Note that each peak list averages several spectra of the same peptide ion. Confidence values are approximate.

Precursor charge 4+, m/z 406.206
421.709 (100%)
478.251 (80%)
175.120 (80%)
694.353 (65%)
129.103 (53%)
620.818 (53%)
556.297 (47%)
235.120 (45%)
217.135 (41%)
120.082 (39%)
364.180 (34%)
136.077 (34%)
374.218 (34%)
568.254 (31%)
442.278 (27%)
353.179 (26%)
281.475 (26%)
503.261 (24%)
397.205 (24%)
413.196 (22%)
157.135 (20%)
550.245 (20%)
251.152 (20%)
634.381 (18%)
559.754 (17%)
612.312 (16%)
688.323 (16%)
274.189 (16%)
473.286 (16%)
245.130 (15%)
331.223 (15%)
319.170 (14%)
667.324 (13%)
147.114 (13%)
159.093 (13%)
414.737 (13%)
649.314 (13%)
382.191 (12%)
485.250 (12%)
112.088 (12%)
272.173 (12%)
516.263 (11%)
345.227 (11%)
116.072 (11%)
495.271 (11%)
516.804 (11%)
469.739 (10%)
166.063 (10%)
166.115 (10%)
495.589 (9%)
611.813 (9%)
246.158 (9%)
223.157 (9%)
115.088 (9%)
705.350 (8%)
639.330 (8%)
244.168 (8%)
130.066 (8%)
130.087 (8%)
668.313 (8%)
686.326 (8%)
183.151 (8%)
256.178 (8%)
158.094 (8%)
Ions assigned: [(112.088, "Imm-R-NH3"), (120.082, "Imm-F"), (158.094, "y1-NH3+"), (166.115, "y2++"), (175.120, "y1+"), (217.135, "int(PF-CO)"), (223.157, "int(LH-CO)"), (235.120, "b2+"), (245.130, "int(PF)"), (251.152, "int(LH)"), (281.475, "y6+++"), (319.170, "y7+++"), (331.223, "y2+"), (353.179, "y5++"), (364.180, "b3-H2O+"), (382.191, "b3+"), (413.196, "y6-NH3++"), (421.709, "y6++"), (469.739, "y7-NH3++"), (478.251, "y7++"), (495.589, "y12+++"), (516.263, "b9++"), (550.245, "b5-H2O+"), (556.297, "y9++"), (568.254, "b5+"), (611.813, "y10-H2O++"), (620.818, "y10++"), (639.330, "a6+"), (649.314, "b6-H2O+"), (667.324, "b6+"), (688.323, "y5-NH3+"), (694.353, "y11++"), (705.350, "y5+")]
Best match: HPFEGVLHNMERR (confidence 99%)
Modifications: none
Share of listed intensity explained: 65%
Order not shown by the fragments: M10-E11

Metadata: The sample comes from Escherichia coli. Spectra were acquired by HCD fragmentation.